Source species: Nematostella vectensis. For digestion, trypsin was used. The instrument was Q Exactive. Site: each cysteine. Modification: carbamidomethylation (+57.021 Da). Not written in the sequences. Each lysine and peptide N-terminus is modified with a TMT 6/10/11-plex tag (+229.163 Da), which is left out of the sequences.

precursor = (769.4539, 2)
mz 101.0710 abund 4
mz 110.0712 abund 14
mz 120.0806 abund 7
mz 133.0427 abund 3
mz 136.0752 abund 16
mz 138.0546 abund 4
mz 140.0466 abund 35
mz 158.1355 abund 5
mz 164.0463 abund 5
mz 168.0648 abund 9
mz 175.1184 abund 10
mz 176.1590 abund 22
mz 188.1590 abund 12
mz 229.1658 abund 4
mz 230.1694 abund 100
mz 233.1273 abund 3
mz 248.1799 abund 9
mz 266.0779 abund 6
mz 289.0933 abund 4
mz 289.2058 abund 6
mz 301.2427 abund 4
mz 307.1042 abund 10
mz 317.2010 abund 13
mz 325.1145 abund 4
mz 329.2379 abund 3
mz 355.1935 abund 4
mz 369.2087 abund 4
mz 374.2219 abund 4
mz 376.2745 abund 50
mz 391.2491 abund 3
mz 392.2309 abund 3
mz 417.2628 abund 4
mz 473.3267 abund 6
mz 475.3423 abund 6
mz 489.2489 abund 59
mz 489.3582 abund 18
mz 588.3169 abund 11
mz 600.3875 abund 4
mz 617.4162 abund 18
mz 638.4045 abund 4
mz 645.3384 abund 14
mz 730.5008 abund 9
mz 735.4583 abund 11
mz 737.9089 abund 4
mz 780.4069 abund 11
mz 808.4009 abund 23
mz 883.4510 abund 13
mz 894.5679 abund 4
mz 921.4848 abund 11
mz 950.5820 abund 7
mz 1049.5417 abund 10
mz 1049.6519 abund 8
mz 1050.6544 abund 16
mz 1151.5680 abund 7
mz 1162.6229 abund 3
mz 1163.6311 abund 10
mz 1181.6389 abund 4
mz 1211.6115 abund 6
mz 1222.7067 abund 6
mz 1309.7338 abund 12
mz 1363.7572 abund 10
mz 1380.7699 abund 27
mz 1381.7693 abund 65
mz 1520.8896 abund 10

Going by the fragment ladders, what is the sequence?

For the precursor at m/z 769.4539 in charge state 2+, the neutral mass is 1536.893 Da.

y series read C-terminus first; origin at water plus a proton (19.018):
y1 376.2745: +357.2567 = K(+229.16)
y2 489.3582: +113.0837 = L/I
y3 617.4162: +128.0580 = Q
y4 730.5008: +113.0846 = L/I
y6 950.5820: +220.0812 = a gap consistent with G + Y
y7 1049.6519: +99.0699 = V
End of the y ladder to MH+: 488.25 = a gap consistent with C(+57.02) + V, or M + Q, after taking off the terminal +229.16

With a proton (1.007) as the starting point, the b ladder from the N-terminus reads:
b1 317.2010: +316.1937 = S with the terminal +229.16
b2 374.2219: +57.0209 = G
b3 489.2489: +115.0270 = D
b4 588.3169: +99.0680 = V
b5 645.3384: +57.0215 = G
b6 808.4009: +163.0625 = Y
b7 921.4848: +113.0839 = L/I
b8 1049.5417: +128.0569 = Q
b9 1162.6229: +113.0812 = L/I
Delta mass, final b ion to full peptide (MH+ minus water): 357.27 = K(+229.16)

Match: SGDVGYIQLK, calculated mass 1536.892 Da. Caveat: nothing in these steps tells L from I.

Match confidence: very strong
Peak labels: 101.0710 = immonium Q, 136.0752 = immonium Y, 230.1694 = tag ion, 289.2058 = a1, 317.2010 = b1, 374.2219 = b2, 376.2745 = y1, 489.2489 = b3, 489.3582 = y2, 588.3169 = b4, 600.3875 = y3-NH3, 617.4162 = y3, 645.3384 = b5, 730.5008 = y4, 780.4069 = a6, 808.4009 = b6, 921.4848 = b7, 950.5820 = y6, 1049.5417 = b8, 1049.6519 = y7, 1162.6229 = b9